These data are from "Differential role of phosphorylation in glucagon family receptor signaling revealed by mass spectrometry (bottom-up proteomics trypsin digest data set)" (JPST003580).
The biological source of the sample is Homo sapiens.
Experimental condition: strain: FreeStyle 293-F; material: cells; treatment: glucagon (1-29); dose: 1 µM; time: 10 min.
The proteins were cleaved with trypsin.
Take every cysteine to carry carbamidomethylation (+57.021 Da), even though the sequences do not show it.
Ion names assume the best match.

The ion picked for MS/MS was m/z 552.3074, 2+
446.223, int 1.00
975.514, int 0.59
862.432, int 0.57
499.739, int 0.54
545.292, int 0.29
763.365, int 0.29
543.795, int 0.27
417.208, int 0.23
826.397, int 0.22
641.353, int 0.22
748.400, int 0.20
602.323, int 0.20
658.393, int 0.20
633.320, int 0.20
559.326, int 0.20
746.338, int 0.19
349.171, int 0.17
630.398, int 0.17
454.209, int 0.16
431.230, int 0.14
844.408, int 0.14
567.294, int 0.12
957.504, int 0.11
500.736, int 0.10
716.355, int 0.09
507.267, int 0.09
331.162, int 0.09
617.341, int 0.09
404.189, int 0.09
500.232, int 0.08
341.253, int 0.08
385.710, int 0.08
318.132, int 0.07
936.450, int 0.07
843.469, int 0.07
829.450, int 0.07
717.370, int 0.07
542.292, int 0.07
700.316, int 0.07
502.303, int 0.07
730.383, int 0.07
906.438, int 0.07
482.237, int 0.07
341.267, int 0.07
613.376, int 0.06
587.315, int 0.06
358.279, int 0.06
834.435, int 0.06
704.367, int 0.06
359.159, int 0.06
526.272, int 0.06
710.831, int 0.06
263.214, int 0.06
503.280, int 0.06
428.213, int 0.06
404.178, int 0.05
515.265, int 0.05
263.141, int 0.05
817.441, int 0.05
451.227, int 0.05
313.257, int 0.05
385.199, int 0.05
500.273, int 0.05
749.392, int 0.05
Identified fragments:
446.223: y4
975.514: y8
862.432: y7
545.292: y5
763.365: y6
543.795: precursor-NH3^2
658.393: b5
559.326: b4
746.338: y6-NH3
349.171: y3
630.398: a5
431.230: LVW(+31.99) internal
957.504: b8
331.162: y3-H2O
341.253: b3
542.292: b4-NH3
428.213: y4-H2O
313.257: a3
Best hit: KLVW(+31.99)VPSDK
Estimated confidence: good, 90%
Monoisotopic mass: 1102.6023 Da
Intensity explained: 49%
Backbone bonds with an ion: 7 of 8
Protein: Myosin-9 (MYH9, P35579)
Organism: Homo sapiens
Residues whose order the peaks leave open: S7-D8